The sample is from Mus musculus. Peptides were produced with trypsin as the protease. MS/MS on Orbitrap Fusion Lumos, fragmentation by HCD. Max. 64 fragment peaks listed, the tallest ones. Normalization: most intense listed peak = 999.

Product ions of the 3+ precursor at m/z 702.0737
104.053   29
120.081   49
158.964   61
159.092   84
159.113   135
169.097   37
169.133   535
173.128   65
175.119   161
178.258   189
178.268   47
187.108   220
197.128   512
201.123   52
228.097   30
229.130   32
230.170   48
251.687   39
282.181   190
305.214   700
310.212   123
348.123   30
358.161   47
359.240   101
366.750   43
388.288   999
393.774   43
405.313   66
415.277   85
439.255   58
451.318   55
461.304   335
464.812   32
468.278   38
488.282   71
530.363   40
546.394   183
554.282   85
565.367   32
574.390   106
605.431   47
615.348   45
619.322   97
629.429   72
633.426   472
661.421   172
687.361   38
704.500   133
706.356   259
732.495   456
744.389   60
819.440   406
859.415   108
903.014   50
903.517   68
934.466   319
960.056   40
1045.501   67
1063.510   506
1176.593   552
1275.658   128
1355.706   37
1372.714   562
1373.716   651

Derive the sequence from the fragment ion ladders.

In neutral form, the 3+ precursor at m/z 702.0737 has a mass of 2103.199 Da.

The y ions, taken from the C-terminus, build up from water plus a proton (19.018):
y1 175.119: +156.101 = R
y3 359.240: +184.121 = a gap (could be A + L/I, in either order)
y4 488.282: +129.042 = E
y5 619.322: +131.040 = M
y6 706.356: +87.034 = S
y7 819.440: +113.084 = L/I
y8 934.466: +115.026 = D
y9 1063.510: +129.044 = E
y10 1176.593: +113.083 = L/I
y11 1275.658: +99.065 = V
y12 1372.714: +97.056 = P
From the final y ion to the full peptide (MH+): 731.49 = a gap that this step does not resolve

b series | from N-terminus | start H+ (1.007):
b2 187.108: +186.101 = a gap (could be S + V, in either order)
b4 732.495: +545.387 = a gap (could be K(+304.21) + L/I, in either order)

The steps fix (186.101 Da)(545.387 Da)PVLEDLSME(184.121 Da)R, where a mass stands for residues that they leave open. L stands for leucine or isoleucine, which have the same mass.

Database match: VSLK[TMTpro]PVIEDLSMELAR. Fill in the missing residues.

186.101: VS, 186.100 by calculation
545.387: LK[TMTpro], 545.386 by calculation
184.121: LA, 184.121 by calculation
Peptide mass: 2103.193 Da (calculated).

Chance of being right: 99%
Explained peaks: y1 +R (175.119) | y3 +LA (359.240) | y4 +E (488.282) | y5 +M (619.322) | y6 +S (706.356) | y7 +L (819.440) | y8 +D (934.466) | y9 +E (1063.510) | y10 +I (1176.593) | y11 +V (1275.658) | y12 +P (1372.714) | y13++ +K[TMTpro] (903.014) | b2 +VS (187.108) | b4 +LK[TMTpro] (732.495) | b4++ (366.750) | b5++ +P (415.277) | b6++ +V (464.812) | y2-NH3 (229.130) | y9-H2O (1045.501) | b2-H2O (169.097) | b3-H2O (282.181) | a2 (159.113) | a4 (704.500) | internal PV-CO (169.133) | internal SL-CO (173.128) | internal PV (197.128) | internal SL (201.123) | internal PVI (310.212) | internal SME (348.123) | internal IED (358.161) | internal PVIE (439.255) | internal K[TMTpro]P (530.363) | internal LK[TMTpro] (546.394) | internal PVIED (554.282) | internal K[TMTpro]PV (629.429) | internal SLK[TMTpro] (633.426) | imm(M) (104.053) | whole tag (305.214) | y13++ M+1 (903.517) | y12 M+1 (1373.716)